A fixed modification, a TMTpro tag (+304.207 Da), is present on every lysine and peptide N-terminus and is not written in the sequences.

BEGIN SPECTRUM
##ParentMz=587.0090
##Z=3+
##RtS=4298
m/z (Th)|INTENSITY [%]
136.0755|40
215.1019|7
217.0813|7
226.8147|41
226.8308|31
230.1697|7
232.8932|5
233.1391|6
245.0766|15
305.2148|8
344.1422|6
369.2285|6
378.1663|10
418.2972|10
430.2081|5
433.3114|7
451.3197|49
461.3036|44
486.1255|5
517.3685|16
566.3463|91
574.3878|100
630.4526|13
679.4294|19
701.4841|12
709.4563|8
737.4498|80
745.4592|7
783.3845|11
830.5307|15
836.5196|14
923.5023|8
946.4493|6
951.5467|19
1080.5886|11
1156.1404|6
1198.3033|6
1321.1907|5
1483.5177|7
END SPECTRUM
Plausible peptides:
#1 GVIYVDEIDK: firm
Modified residues: only the fixed ones
Elemental formula: C68[13C]14H133N13[15N]4O24
Error: -0.5 ppm
Matched intensity: 71%
Backbone bonds with an ion: 8 of 9
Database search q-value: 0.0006
Source protein: ATP-dependent Clp protease ATP-binding subunit ClpX (clpX, Q6MH12)
Position in protein: 179-188
Taxon: Bdellovibrio bacteriovorus
Observed mass: 1758.005 Da
Order taken from the database: G1-V2
Annotation: 451.3197 [y1], 566.3463 [y2], 679.4294 [y3], 923.5023 [y5], 461.3036 [b2], 574.3878 [b3], 737.4498 [b4], 836.5196 [b5], 951.5467 [b6], 1080.5886 [b7], 433.3114 [a2], 709.4563 [a4], 215.1019 [int. VD], 217.0813 [int. DE-CO], 245.0766 [int. DE], 344.1422 [int. VDE], 378.1663 [int. YVD], 136.0755 [Y immonium], 305.2148 [cleaved tag]

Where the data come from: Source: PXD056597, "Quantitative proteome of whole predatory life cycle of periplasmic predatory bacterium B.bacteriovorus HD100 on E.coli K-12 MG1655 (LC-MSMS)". The biological material was derived from Bdellovibrio bacteriovorus HD100. The sample: strain: HD100 and K-12 MG1655; material: cell pellet; genotype: wild type; medium: Ca/HEPES buffer. Proteins were subjected to digestion with trypsin. Instrument = Orbitrap Fusion Lumos.